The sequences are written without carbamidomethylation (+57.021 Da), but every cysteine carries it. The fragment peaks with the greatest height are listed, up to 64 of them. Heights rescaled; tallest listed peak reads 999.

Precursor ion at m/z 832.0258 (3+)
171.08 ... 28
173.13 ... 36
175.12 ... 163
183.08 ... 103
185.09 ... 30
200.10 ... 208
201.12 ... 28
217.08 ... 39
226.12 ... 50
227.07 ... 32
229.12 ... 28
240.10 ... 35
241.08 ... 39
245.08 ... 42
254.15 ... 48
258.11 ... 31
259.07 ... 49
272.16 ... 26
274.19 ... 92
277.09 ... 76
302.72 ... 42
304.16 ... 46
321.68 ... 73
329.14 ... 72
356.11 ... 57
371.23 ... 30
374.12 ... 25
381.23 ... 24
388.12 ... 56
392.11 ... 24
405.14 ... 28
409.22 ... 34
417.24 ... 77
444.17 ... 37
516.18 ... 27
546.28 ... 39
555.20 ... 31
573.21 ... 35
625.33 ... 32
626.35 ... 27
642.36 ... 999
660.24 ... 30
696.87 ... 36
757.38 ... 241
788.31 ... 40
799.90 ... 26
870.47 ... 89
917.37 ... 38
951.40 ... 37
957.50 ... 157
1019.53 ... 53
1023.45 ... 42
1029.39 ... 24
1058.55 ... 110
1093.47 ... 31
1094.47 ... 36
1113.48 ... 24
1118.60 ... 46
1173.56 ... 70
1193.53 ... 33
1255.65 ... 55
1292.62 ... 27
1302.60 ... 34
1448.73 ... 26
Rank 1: AQEDESQQEM[Oxidation]EDTSIDPQLER (99%)
Monoisotopic mass: 2493.0449 Da
Bonds covered: 16 of 20
Neutral mass: 2493.056 Da
Order not shown by the fragments: A1-Q2, Q8-M10, P17-Q18
Marked peaks:
171.08 ... 28 = ?
173.13 ... 36 = internal-SI-CO
175.12 ... 163 = y(1)
183.08 ... 103 = b(2)-NH3
185.09 ... 30 = ?
200.10 ... 208 = b(2)
201.12 ... 28 = internal-SI
217.08 ... 39 = internal-ES
226.12 ... 50 = internal-PQ
227.07 ... 32 = internal-ED-H2O
229.12 ... 28 = internal-ID
240.10 ... 35 = internal-QE-H2O
241.08 ... 39 = ?
245.08 ... 42 = internal-ED
254.15 ... 48 = ?
258.11 ... 31 = internal-QE
259.07 ... 49 = internal-EM[Oxidation]-H2O
272.16 ... 26 = ?
274.19 ... 92 = ?
277.09 ... 76 = internal-EM[Oxidation]
302.72 ... 42 = ?
304.16 ... 46 = y(2)
321.68 ... 73 = y(5)²⁺
329.14 ... 72 = b(3)
356.11 ... 57 = internal-EDE-H2O
371.23 ... 30 = ?
374.12 ... 25 = internal-EDE
381.23 ... 24 = ?
388.12 ... 56 = ?
392.11 ... 24 = internal-M[Oxidation]ED
405.14 ... 28 = internal-QEM[Oxidation]
409.22 ... 34 = ?
417.24 ... 77 = y(3)
444.17 ... 37 = b(4)
516.18 ... 27 = ?
546.28 ... 39 = ?
555.20 ... 31 = b(5)-H2O
573.21 ... 35 = b(5)
625.33 ... 32 = y(5)-NH3
626.35 ... 27 = ?
642.36 ... 999 = y(5)
660.24 ... 30 = b(6)
696.87 ... 36 = ?
757.38 ... 241 = y(6)
788.31 ... 40 = b(7)
799.90 ... 26 = ?
870.47 ... 89 = y(7)
917.37 ... 38 = ?
951.40 ... 37 = ?
957.50 ... 157 = y(8)
1019.53 ... 53 = ?
1023.45 ... 42 = ?
1029.39 ... 24 = ?
1058.55 ... 110 = y(9)
1093.47 ... 31 = ?
1094.47 ... 36 = ?
1113.48 ... 24 = ?
1118.60 ... 46 = ?
1173.56 ... 70 = y(10)
1193.53 ... 33 = ?
1255.65 ... 55 = ?
1292.62 ... 27 = ?
1302.60 ... 34 = y(11)
1448.73 ... 26 = ?
Probably co-isolated: SALHHVETIVSTDVR, 2+, precursor 832.44. Ions: 272.16 = b(3); 274.19 = y(2); 409.22 = b(4); 546.28 = b(5); 1019.53 = y(9); 1118.60 = y(10)

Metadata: Organisms in this study: Caenorhabditis elegans and Homo sapiens. Protein cleavage by trypsin. Mass spectrometer Q Exactive HF, fragmentation HCD.